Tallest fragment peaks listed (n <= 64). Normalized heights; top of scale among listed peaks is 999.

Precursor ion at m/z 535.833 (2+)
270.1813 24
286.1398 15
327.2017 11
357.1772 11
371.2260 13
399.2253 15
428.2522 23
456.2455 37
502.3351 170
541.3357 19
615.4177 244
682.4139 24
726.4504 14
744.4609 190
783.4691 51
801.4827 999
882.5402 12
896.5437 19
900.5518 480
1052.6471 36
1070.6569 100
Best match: GLVGEIIK[hydroxyisobutyryl]R (prob. 0.90)
Chemical formula: C48H87N13O14
Theoretical neutral mass: 1069.6495 Da
Share of listed intensity explained: 97%
Backbone bonds with an ion: 7 of 8
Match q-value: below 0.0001
Assigned peaks:
270.1813 24 b3
286.1398 15 int VGE
327.2017 11 b4
357.1772 11 unassigned
371.2260 13 unassigned
399.2253 15 int LVGE
428.2522 23 a5
456.2455 37 b5
502.3351 170 y3
541.3357 19 unassigned
615.4177 244 y4
682.4139 24 b7
726.4504 14 y5-H2O
744.4609 190 y5
783.4691 51 y6-H2O
801.4827 999 y6
882.5402 12 y7-H2O
896.5437 19 b8
900.5518 480 y7
1052.6471 36 unassigned
1070.6569 100 prec

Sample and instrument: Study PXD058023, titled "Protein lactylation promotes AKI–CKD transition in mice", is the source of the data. The biological source of the sample is Mus musculus. Experimental condition: material: kidney. Digestion enzyme: trypsin. The spectra were recorded on timsTOF Pro. Fragment m/z values are singly charged equivalents where a charge could be assigned, and as recorded otherwise.